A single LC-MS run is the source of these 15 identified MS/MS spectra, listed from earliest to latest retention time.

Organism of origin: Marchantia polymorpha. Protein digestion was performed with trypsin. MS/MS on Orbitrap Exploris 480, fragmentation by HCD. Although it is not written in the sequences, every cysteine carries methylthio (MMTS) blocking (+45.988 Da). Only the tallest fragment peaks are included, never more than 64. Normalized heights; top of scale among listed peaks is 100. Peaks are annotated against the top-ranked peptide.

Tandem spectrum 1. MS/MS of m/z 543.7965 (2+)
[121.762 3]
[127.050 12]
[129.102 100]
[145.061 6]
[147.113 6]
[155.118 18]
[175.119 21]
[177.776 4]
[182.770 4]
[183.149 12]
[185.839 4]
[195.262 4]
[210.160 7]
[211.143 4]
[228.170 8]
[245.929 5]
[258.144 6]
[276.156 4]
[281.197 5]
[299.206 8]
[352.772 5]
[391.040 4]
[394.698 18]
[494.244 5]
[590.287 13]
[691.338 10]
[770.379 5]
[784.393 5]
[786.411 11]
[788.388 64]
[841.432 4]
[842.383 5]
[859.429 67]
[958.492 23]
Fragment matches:
175.12 → y1
210.16 → b2-H2O
211.14 → b2-NH3
228.17 → b2
281.20 → b3-H2O
299.21 → b3
394.70 → y8^2
590.29 → y6
691.34 → y7
770.38 → y8-H2O
788.39 → y8
859.43 → y9
958.49 → y10
Assignment: KVAPTSAAADR (confidence 0.99)
Explained intensity: 53%
Observed mass: 1085.578 Da

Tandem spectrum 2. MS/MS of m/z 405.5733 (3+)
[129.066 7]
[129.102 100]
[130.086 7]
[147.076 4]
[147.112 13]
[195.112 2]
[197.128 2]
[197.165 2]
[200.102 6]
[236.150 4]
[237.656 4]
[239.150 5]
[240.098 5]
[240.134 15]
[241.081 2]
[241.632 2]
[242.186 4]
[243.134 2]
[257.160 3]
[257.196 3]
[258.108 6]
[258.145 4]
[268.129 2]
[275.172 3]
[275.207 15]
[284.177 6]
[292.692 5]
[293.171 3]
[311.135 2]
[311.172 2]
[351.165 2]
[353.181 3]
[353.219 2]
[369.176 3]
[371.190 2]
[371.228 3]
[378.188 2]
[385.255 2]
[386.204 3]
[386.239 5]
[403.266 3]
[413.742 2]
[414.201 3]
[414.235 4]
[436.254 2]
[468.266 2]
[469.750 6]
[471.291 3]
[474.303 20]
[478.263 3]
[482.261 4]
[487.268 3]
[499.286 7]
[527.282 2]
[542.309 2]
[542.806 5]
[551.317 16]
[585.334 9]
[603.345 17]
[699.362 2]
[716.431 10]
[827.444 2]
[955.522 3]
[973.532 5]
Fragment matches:
129.10 → y1-H2O
130.09 → y1-NH3
147.11 → y1
200.10 → internal AQ
237.66 → y4^2
240.10 → internal EQ-H2O
240.13 → internal KE-H2O
241.63 → b4-NH3^2
242.19 → b2
243.13 → internal LE
257.16 → internal QK
257.20 → y2-H2O
258.11 → internal EQ
258.15 → internal KE
275.21 → y2
293.17 → y5-H2O^2
353.18 → internal EQL-H2O
353.22 → b3-H2O
371.19 → internal EQL
371.23 → b3
385.26 → y3-H2O
386.20 → internal KEQ
386.24 → y3-NH3
403.27 → y3
413.74 → y7-H2O^2
414.24 → y7-NH3^2
471.29 → a4
474.30 → y4
478.26 → y8-H2O^2
482.26 → b4-NH3
487.27 → y8^2
499.29 → b4
542.31 → y9-H2O^2
542.81 → y9-NH3^2
551.32 → y9^2
585.33 → y5-H2O
603.35 → y5
716.43 → y6
955.52 → y8-H2O
973.53 → y8
Assignment: LKEQLEAQKK (confidence 0.99)
Explained intensity: 81%
Observed mass: 1213.698 Da

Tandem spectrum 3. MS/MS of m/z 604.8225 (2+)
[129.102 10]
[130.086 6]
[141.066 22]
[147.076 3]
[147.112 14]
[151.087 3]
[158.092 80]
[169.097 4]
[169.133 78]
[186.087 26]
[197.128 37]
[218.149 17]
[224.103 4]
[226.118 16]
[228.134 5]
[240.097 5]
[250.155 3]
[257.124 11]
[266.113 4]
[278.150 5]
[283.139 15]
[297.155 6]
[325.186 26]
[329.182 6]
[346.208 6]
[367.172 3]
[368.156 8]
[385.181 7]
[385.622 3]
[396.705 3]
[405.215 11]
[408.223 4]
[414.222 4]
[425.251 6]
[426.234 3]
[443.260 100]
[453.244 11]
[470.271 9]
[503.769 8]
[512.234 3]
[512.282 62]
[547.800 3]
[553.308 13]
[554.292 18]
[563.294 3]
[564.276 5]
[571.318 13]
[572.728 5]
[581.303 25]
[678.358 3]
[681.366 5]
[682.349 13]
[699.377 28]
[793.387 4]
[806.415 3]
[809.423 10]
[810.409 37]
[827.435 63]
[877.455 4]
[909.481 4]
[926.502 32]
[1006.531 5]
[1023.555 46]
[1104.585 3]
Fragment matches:
129.10 → y1-H2O
130.09 → y1-NH3
147.11 → y1
158.09 → a2
169.10 → internal AP
169.13 → internal PV-CO
186.09 → b2
197.13 → internal PV
218.15 → y2
226.12 → internal QP
228.13 → internal VQ
257.12 → internal QQ
266.11 → b3-NH3
283.14 → b3
297.16 → internal PQA
325.19 → internal PVQ
329.18 → y3-NH3
346.21 → y3
385.18 → internal QQQ
414.22 → y7^2
425.25 → y4-H2O
426.23 → y4-NH3
443.26 → y4
453.24 → internal PVQQ
503.77 → y9-NH3^2
512.28 → y9^2
547.80 → y10^2
554.29 → y5-NH3
571.32 → y5
581.30 → internal PVQQQ
678.36 → internal PVQQQP
682.35 → y6-NH3
699.38 → y6
810.41 → y7-NH3
827.44 → y7
909.48 → y8-NH3
926.50 → y8
1006.53 → y9-NH3
1023.56 → y9
Assignment: NAPVQQQPQAK (confidence 0.99)
Explained intensity: 86%
Observed mass: 1207.630 Da

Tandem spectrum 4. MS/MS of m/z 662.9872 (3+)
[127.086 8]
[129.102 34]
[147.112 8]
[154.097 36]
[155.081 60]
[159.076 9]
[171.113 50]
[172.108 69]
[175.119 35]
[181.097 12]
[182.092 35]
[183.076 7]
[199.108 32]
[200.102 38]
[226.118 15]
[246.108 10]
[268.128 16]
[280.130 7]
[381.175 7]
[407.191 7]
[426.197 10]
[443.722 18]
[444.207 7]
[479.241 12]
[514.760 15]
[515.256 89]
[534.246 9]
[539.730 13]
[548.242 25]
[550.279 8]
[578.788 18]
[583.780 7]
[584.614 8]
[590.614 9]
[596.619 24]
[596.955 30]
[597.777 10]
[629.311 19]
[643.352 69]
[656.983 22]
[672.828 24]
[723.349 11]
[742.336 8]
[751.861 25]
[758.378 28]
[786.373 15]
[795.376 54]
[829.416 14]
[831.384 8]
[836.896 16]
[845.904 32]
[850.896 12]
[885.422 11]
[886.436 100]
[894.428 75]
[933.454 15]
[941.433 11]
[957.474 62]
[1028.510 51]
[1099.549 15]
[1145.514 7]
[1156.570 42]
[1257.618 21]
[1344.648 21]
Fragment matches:
159.08 → internal GT
171.11 → internal PT-CO
172.11 → a2
175.12 → y1
181.10 → internal PT-H2O
182.09 → b2-H2O
183.08 → b2-NH3
199.11 → internal PT
200.10 → b2
226.12 → internal PQ
246.11 → internal TSG
280.13 → b3-NH3
381.18 → b4-NH3
443.72 → y8^2
444.21 → internal PTSGT
479.24 → y9^2
514.76 → y10^2
515.26 → y4
550.28 → y11^2
578.79 → y12^2
596.62 → y19^3
596.96 → y19^3+i
629.31 → y13^2
643.35 → y5
656.98 → p-H2O^3
672.83 → y14^2
723.35 → y15^2
751.86 → y16^2
758.38 → y6
786.37 → y17-H2O^2
795.38 → y17^2
829.42 → y7
831.38 → b9
836.90 → y18-H2O^2
845.90 → y18^2
885.42 → y19-H2O^2
886.44 → y8
894.43 → y19^2
941.43 → b11-H2O
957.47 → y9
1028.51 → y10
1099.55 → y11
1156.57 → y12
1257.62 → y13
1344.65 → y14
Assignment: QAPTSGTSTGAAAGADKPQDR (confidence 0.99)
Explained intensity: 81%
Observed mass: 1985.940 Da

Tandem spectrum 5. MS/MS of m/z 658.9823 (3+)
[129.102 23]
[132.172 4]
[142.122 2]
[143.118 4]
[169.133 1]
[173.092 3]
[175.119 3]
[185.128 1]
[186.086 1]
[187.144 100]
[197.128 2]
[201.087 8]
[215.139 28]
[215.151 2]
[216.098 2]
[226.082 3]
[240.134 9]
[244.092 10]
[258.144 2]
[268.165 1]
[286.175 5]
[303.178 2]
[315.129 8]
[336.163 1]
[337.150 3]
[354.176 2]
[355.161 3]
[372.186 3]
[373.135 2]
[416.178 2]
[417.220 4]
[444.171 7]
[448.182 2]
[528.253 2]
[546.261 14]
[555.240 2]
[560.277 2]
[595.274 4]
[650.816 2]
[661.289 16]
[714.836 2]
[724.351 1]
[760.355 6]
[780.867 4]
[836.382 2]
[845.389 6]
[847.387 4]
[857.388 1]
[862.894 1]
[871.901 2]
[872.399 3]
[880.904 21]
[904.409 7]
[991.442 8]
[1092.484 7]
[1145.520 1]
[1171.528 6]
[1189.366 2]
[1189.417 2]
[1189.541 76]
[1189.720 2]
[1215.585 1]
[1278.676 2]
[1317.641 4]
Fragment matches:
173.09 → internal AE-CO
175.12 → y1
185.13 → internal LA
187.14 → a2
197.13 → b2-H2O
201.09 → internal AE
215.14 → b2
216.10 → internal EN-CO
226.08 → internal EN-H2O
240.13 → internal EK-H2O
244.09 → internal EN
258.14 → internal EK
268.17 → b3-H2O
286.18 → b3
303.18 → y2
315.13 → internal AEN
354.18 → internal NEK-H2O
372.19 → internal NEK
373.14 → internal ENE
417.22 → y3
444.17 → internal AENE
528.25 → y4-H2O
546.26 → y4
595.27 → y11^2
661.29 → y5
714.84 → y13-H2O^2
760.36 → y6
780.87 → y14^2
836.38 → y15-H2O^2
845.39 → y15^2
847.39 → y7
871.90 → y16-H2O^2
872.40 → y16-NH3^2
880.90 → y16^2
904.41 → y8
991.44 → y9
1092.48 → y10
1171.53 → y11-H2O
1189.54 → y11
1215.59 → b12
1317.64 → y12
Assignment: TLAENEKPTSGSVDENQR (confidence 0.99)
Explained intensity: 86%
Observed mass: 1973.925 Da

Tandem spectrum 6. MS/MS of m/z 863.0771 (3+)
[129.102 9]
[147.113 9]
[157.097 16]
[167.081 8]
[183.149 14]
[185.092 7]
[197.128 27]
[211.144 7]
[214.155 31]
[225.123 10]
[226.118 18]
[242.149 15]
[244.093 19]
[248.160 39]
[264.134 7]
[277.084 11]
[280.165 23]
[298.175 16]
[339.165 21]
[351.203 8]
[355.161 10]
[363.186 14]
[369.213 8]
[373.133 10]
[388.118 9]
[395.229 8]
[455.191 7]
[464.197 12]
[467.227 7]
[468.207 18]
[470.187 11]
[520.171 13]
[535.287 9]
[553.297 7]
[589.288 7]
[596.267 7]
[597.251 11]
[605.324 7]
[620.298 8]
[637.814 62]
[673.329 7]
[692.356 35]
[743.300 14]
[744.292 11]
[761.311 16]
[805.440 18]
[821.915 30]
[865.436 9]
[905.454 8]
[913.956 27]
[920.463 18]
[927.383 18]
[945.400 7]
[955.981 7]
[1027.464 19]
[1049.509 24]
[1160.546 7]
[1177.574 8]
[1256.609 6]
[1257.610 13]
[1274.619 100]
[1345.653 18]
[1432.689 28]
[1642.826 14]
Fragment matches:
129.10 → y1-H2O
147.11 → y1
157.10 → internal PS-CO
167.08 → internal PS-H2O
183.15 → internal PL-CO
185.09 → internal PS
211.14 → internal PL
214.16 → a2
225.12 → b2-NH3
226.12 → internal PQ
242.15 → b2
244.09 → internal NE
248.16 → y2
277.08 → internal EM[+15.9949]
280.17 → internal SPL-H2O
298.18 → internal SPL
339.17 → b3-NH3
355.16 → internal PQE
363.19 → y3
369.21 → internal PLSA
373.13 → internal NEE
395.23 → internal PSPL
467.23 → b4-H2O
468.21 → b4-NH3
470.19 → internal PQED
520.17 → internal NEEM[+15.9949]
553.30 → internal PSPLSA
589.29 → y10^2
596.27 → b5-H2O
597.25 → b5-NH3
605.32 → y5
637.81 → y11^2
673.33 → y12^2
692.36 → y6
743.30 → b6-H2O
744.29 → b6-NH3
761.31 → b6
805.44 → y7
821.92 → y15^2
865.44 → y16^2
913.96 → y17^2
920.46 → y8
927.38 → b8-H2O
945.40 → b8
1049.51 → y9
1160.55 → y10-NH3
1177.57 → y10
1256.61 → y11-H2O
1274.62 → y11
1345.65 → y12
1432.69 → y13
1642.83 → y15
Assignment: QLNEEM[+15.9949]PSPLSAPQEDISNKDTK (confidence 0.99)
Explained intensity: 87%
Observed mass: 2586.209 Da

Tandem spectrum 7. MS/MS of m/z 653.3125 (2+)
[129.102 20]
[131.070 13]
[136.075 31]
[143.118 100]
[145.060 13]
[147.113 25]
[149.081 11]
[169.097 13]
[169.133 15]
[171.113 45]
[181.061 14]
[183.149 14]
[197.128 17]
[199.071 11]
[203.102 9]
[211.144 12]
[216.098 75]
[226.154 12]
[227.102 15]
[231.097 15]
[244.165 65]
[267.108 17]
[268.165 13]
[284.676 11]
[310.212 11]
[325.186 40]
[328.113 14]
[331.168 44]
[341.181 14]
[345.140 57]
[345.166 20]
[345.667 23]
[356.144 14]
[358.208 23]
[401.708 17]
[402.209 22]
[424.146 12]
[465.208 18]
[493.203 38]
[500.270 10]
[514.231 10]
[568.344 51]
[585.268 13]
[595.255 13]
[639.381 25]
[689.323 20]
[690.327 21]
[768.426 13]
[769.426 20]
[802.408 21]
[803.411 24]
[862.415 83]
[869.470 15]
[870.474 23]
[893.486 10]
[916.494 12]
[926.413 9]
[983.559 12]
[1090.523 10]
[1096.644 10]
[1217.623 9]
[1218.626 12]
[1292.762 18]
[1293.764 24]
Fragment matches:
129.10 → y1-H2O
147.11 → y1
199.07 → b2-NH3
216.10 → b2
328.11 → b3-NH3
345.14 → b3
514.23 → internal PAVMD
585.27 → internal PAVMDA
595.26 → y5
862.42 → y8
1090.52 → y10
Assignment: SQEVPAVMDAMK (confidence 0.90)
Explained intensity: 23%
Observed mass: 1304.610 Da
Another precursor seems to contribute: VAPEEHPVLLTEAPLNPK, 3+, precursor 652.03. Ions: b2 171.11, y2 244.17, b3 268.17, y3 358.21, y5 568.34, y6 639.38, y7 768.43, y8 869.47

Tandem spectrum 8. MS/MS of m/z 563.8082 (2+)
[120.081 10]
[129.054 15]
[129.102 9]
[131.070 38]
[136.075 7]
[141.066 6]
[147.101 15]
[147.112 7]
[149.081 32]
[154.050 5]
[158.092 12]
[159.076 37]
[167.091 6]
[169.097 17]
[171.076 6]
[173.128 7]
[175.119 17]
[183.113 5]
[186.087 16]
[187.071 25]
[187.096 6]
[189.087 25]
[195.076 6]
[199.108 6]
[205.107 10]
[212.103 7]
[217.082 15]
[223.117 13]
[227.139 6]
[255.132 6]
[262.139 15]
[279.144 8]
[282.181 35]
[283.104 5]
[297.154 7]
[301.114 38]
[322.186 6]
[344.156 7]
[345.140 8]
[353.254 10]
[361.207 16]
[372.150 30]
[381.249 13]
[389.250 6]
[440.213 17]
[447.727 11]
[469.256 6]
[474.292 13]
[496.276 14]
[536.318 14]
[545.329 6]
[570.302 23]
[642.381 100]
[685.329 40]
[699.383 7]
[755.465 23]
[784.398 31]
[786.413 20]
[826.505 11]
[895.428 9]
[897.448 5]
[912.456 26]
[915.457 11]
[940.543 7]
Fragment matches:
129.10 → y1-H2O
147.11 → y1
159.08 → a2
187.07 → b2
262.14 → y2
282.18 → internal ALP
283.10 → b3-H2O
301.11 → b3
344.16 → a4
361.21 → y3
372.15 → b4
381.25 → internal PALV
474.29 → y4
496.28 → internal PALVD
545.33 → y5
642.38 → y6
755.47 → y7
826.51 → y8
940.54 → y9
Assignment: DANALPALVDK (confidence 0.99)
Explained intensity: 42%
Observed mass: 1125.602 Da
Another precursor seems to contribute: SEQVDTFFR, 2+, precursor 564.77. Ions: y1 175.12, b2 217.08, y2 322.19, b3 345.14, y3 469.26, y4 570.30, y5 685.33, y6 784.40, y7 912.46

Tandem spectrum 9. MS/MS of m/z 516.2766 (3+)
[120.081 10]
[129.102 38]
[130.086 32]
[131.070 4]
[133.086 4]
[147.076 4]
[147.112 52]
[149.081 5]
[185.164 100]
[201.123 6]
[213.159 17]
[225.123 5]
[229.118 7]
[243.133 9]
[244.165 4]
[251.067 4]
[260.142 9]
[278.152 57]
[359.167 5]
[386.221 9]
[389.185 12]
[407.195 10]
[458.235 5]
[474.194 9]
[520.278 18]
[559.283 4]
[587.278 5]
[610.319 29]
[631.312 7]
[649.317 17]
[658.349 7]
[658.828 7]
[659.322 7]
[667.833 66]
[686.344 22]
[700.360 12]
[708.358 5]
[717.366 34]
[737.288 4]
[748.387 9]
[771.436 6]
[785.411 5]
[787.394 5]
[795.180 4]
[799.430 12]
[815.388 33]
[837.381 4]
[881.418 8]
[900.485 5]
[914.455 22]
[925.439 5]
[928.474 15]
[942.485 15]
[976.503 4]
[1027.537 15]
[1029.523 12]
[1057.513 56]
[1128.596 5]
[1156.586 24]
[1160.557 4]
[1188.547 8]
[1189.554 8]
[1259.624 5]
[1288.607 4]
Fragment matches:
129.10 → y1-H2O
130.09 → y1-NH3
147.11 → y1
185.16 → a2
201.12 → internal DI-CO
213.16 → b2
225.12 → internal EL-H2O
229.12 → internal DI
243.13 → internal EL
260.14 → y2-H2O
278.15 → y2
359.17 → internal DSR
389.19 → y3-H2O
407.20 → y3
458.24 → internal VDSR
474.19 → internal DSRD
520.28 → y4
610.32 → y10^2
631.31 → y5-H2O
649.32 → y5
658.35 → a6
658.83 → y11-H2O^2
659.32 → y11-NH3^2
667.83 → y11^2
686.34 → b6
708.36 → y12-H2O^2
717.37 → y12^2
748.39 → y6
771.44 → a7
799.43 → b7
976.50 → y8
1027.54 → b9
Assignment: LVDSRDIVELEMK (confidence 0.99)
Explained intensity: 67%
Observed mass: 1545.808 Da

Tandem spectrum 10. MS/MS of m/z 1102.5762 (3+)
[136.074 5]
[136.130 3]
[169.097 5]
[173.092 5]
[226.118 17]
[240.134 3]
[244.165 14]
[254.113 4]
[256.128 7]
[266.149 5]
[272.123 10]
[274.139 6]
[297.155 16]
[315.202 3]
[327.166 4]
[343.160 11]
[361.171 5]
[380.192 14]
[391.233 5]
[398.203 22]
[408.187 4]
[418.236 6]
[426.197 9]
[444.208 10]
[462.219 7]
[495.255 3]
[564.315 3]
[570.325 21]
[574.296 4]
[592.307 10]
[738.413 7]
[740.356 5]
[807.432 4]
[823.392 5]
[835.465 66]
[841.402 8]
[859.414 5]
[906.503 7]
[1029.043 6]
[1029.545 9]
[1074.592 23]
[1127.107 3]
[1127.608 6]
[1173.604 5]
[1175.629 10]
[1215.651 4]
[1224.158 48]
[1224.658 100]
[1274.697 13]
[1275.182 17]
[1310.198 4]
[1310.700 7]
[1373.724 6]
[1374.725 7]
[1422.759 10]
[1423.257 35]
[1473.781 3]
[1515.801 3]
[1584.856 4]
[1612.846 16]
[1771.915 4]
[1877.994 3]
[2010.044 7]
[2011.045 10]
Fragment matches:
169.10 → internal PA
173.09 → internal TA
226.12 → internal PQ
240.13 → internal PAA
244.17 → y2
256.13 → internal PAS
266.15 → internal APP
272.12 → b3-H2O
274.14 → internal TTA
297.16 → internal PQA
315.20 → y3
327.17 → internal TPQ
343.16 → b4-H2O
361.17 → b4
391.23 → internal PPPV
398.20 → internal ATPQ
418.24 → y9^2
444.21 → b5-H2O
462.22 → b5
495.26 → internal PQATP
570.33 → y6
592.31 → internal PQATPP
738.41 → y8
740.36 → b8-H2O
835.47 → y9
841.40 → b9-H2O
859.41 → b9
906.50 → y10
1029.04 → y21^2
1029.55 → y21^2+i
1074.59 → y12
1127.11 → y23^2
1127.61 → y23^2+i
1175.63 → y24^2
1215.65 → y25-NH3^2
1224.16 → y25^2
1224.66 → y25^2+i
1274.70 → y14
1310.20 → y27^2
1310.70 → y27^2+i
1422.76 → y29^2
Assignment: STTATPQATPPPVPSRPMVDSLPAAPPAPASAPK (confidence 0.90)
Explained intensity: 75%
Observed mass: 3304.707 Da

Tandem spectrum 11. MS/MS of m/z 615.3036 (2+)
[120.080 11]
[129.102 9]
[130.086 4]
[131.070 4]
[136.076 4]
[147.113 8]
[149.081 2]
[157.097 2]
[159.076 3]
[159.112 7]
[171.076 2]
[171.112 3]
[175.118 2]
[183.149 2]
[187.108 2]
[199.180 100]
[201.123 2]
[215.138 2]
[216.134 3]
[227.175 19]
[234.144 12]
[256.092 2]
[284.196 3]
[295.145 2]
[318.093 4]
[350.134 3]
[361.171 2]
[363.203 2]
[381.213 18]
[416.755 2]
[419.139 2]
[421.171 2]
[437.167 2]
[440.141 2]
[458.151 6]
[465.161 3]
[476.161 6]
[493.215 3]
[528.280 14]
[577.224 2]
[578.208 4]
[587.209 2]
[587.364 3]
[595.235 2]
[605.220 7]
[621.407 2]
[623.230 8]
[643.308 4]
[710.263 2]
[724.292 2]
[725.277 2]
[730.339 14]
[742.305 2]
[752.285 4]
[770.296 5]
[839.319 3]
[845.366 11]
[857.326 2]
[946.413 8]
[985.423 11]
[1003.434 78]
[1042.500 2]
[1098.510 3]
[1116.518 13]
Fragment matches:
120.08 → immonium F
129.10 → y1-H2O
130.09 → y1-NH3
147.11 → y1
159.08 → internal GT
171.11 → internal IG
199.18 → a2
216.13 → y2-H2O
227.18 → b2
234.14 → y2
284.20 → b3
295.15 → internal FF
318.09 → internal DSD
350.13 → internal SDF
363.20 → y3-H2O
381.21 → y3
419.14 → internal TDSD
465.16 → internal DSDF
493.22 → y9-H2O^2
528.28 → y4
643.31 → y5
730.34 → y6
845.37 → y7
946.41 → y8
985.42 → y9-H2O
1003.43 → y9
1098.51 → y10-H2O
1116.52 → y10
Assignment: IIGTDSDFFSK (confidence 0.99)
Explained intensity: 77%
Observed mass: 1228.593 Da

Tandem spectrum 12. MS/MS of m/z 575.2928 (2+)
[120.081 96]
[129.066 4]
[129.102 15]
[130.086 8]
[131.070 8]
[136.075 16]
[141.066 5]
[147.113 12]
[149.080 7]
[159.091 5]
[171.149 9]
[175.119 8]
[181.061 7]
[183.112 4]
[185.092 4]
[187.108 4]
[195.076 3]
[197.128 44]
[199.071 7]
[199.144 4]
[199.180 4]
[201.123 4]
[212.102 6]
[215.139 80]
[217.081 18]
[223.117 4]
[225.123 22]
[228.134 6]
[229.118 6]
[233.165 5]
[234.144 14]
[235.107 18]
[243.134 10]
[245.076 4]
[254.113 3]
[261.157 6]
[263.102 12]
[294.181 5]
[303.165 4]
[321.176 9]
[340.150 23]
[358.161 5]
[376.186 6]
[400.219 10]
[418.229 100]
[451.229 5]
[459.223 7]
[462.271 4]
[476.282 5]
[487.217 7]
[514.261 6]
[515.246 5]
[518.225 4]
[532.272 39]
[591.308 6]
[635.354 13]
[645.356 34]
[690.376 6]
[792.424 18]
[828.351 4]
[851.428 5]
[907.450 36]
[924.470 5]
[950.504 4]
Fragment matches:
120.08 → immonium F
129.10 → y1-H2O
130.09 → y1-NH3
147.11 → y1
185.09 → internal PS
201.12 → internal LD-CO
212.10 → internal NP
215.14 → a2
225.12 → b2-H2O
228.13 → internal LN
229.12 → internal LD
233.17 → internal FL-CO
234.14 → y2
235.11 → internal DF-CO
243.13 → b2
261.16 → internal FL
263.10 → internal DF
303.17 → y3-H2O
321.18 → y3
340.15 → b3-H2O
358.16 → b3
376.19 → internal LDF
400.22 → y4-H2O
418.23 → y4
487.22 → b4-H2O
514.26 → y5-H2O
515.25 → y5-NH3
532.27 → y5
645.36 → y6
792.42 → y7
907.45 → y8
Assignment: ELDFLNPSSK (confidence 0.99)
Explained intensity: 72%
Observed mass: 1148.571 Da

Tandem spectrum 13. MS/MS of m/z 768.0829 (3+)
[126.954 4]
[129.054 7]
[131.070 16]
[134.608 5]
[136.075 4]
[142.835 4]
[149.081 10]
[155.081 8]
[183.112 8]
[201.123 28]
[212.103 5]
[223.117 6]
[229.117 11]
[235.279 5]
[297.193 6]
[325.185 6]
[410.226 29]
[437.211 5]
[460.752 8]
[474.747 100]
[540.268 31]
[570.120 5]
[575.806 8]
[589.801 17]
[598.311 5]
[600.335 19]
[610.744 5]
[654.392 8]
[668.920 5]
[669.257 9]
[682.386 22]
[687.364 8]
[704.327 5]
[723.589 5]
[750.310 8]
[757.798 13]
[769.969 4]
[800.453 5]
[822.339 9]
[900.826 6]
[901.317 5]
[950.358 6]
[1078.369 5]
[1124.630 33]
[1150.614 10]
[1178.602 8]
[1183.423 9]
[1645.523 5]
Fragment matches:
155.08 → internal PG
183.11 → internal LS-H2O
201.12 → internal LS
212.10 → internal PGG
229.12 → internal EV
325.19 → internal PGGL
410.23 → b7^2
474.75 → b8^2
540.27 → b9^2
589.80 → b10^2
600.34 → y5
654.39 → a6
682.39 → b6
687.36 → y6
800.45 → y7
1124.63 → y11
1178.60 → b10
Assignment: RTEVPVHEMVPGGLLSPDLQK (confidence 0.90)
Explained intensity: 63%
Observed mass: 2301.227 Da

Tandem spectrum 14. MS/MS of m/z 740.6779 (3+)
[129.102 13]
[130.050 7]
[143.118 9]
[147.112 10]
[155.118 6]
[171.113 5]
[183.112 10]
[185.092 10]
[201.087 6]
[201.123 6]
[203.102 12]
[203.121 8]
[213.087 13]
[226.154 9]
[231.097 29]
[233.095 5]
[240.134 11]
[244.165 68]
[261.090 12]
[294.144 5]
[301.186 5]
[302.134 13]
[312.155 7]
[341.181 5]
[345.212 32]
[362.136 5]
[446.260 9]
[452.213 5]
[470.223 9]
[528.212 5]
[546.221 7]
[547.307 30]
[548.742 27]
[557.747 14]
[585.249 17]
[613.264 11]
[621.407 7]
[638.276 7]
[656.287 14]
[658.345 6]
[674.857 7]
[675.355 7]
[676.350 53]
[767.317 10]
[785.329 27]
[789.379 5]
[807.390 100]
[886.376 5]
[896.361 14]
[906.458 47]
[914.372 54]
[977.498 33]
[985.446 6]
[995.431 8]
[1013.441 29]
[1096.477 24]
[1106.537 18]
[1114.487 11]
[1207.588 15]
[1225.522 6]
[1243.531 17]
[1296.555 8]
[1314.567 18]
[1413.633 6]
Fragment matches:
129.10 → y1-H2O
143.12 → internal AV-CO
147.11 → y1
171.11 → internal AV
183.11 → internal VT-H2O
185.09 → internal TT-H2O
201.09 → internal AE
201.12 → internal VT
203.10 → internal TT
213.09 → internal TE-H2O
226.15 → y2-H2O
231.10 → internal TE
233.10 → internal ME-CO
240.13 → b2
244.17 → y2
261.09 → internal ME
302.13 → internal TEA
341.18 → b3
345.21 → y3
362.14 → internal MET
446.26 → y4
452.21 → b4-H2O
470.22 → b4
547.31 → y5
548.74 → b10-H2O^2
557.75 → b10^2
585.25 → b5
613.26 → b11-H2O^2
638.28 → b6-H2O
656.29 → b6
658.35 → y6-H2O
676.35 → y6
767.32 → b7-H2O
785.33 → b7
789.38 → y7-H2O
807.39 → y7
886.38 → a8
896.36 → b8-H2O
906.46 → y8
914.37 → b8
977.50 → y9
985.45 → a9
995.43 → b9-H2O
1013.44 → b9
1096.48 → b10-H2O
1106.54 → y10
1114.49 → b10
1207.59 → y11
1225.52 → b11-H2O
1243.53 → b11
1296.56 → b12-H2O
1314.57 → b12
1413.63 → b13
Assignment: [-17.0265]-QKTEDAEEVTEAVMETTTPK (confidence 0.99)
Explained intensity: 93%
Observed mass: 2219.012 Da

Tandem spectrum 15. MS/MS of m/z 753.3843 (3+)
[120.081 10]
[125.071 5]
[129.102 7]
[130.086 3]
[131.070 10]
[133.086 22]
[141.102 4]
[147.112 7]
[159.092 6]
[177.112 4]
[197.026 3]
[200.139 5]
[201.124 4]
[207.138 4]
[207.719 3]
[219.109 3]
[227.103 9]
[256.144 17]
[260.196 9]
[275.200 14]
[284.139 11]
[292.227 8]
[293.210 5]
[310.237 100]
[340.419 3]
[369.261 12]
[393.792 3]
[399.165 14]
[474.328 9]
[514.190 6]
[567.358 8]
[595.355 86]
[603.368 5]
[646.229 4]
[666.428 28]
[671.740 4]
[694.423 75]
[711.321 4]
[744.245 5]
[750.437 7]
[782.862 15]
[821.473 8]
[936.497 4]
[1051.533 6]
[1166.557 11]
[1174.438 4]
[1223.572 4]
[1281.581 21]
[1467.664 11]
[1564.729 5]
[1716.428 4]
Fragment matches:
120.08 → b2-NH3^2
129.10 → y1-H2O
130.09 → y1-NH3
147.11 → y1
159.09 → immonium W
227.10 → internal PE
256.14 → internal PW-CO
260.20 → y2
284.14 → internal PW
369.26 → b3
399.17 → internal PWD
474.33 → y4
514.19 → internal PWDD
567.36 → a5
595.36 → b5
603.37 → y5
666.43 → a6
694.42 → b6
744.25 → internal PWDDDD
750.44 → y6
782.86 → y13^2
821.47 → y7
936.50 → y8
1051.53 → y9
1166.56 → y10
1281.58 → y11
1467.66 → y12
1564.73 → y13
Assignment: RVIPEVPWDDDDAFETILK (confidence 0.99)
Explained intensity: 65%
Observed mass: 2257.131 Da